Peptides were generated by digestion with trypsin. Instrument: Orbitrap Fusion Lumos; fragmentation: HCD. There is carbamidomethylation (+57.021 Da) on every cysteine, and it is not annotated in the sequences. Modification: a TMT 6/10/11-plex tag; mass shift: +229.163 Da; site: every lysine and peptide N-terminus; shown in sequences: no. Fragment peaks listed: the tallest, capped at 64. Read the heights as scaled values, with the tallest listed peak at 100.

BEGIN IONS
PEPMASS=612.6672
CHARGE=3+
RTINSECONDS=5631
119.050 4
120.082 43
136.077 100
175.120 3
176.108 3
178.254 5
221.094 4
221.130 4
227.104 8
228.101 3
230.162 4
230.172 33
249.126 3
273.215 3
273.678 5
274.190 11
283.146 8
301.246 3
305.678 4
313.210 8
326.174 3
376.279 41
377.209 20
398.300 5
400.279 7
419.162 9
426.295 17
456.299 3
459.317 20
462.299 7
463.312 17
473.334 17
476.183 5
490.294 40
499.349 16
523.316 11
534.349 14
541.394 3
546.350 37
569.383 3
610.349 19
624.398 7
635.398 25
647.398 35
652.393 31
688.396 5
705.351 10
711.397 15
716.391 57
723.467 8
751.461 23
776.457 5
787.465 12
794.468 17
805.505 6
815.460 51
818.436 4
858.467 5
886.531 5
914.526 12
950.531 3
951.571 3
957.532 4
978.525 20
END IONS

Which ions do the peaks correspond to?
Imm-F at 120.082 | Imm-Y at 136.077 | FT-CO internal at 221.130 | PE internal at 227.104 | cleaved tag at 230.172 | FT internal at 249.126 | y3-CH4SO²⁺ at 273.678 | y3²⁺ at 305.678 | PEV internal at 326.174 | y1 at 376.279 | b1 at 377.209 | b2-CH4SO at 426.295 | y2-CH4SO at 459.317 | a2 at 462.299 | b2 at 490.294 | y2 at 523.316 | y3-CH4SO at 546.350 | y3 at 610.349 | y4-CH4SO at 647.398 | b4-CH4SO at 652.393 | a4 at 688.396 | y4 at 711.397 | b4 at 716.391 | b5-CH4SO at 751.461 | a5 at 787.465 | y5-CH4SO at 794.468 | b5 at 815.460 | y5 at 858.467 | b6-CH4SO at 914.526 | a6 at 950.531 | y6-CH4SO at 957.532 | b6 at 978.525

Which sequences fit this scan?
M[Oxidation]IPEVYFTSM[Oxidation]K - 0.99

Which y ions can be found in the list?
y1, y2, y3, y4 and y5.

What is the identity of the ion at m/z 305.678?
You are looking at y3²⁺ at m/z 305.678, which corresponds to the last 3 residues (SMK), charge 2+.

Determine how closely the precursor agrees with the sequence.
Theoretical m/z = 612.6611, thus error = +10.0 ppm.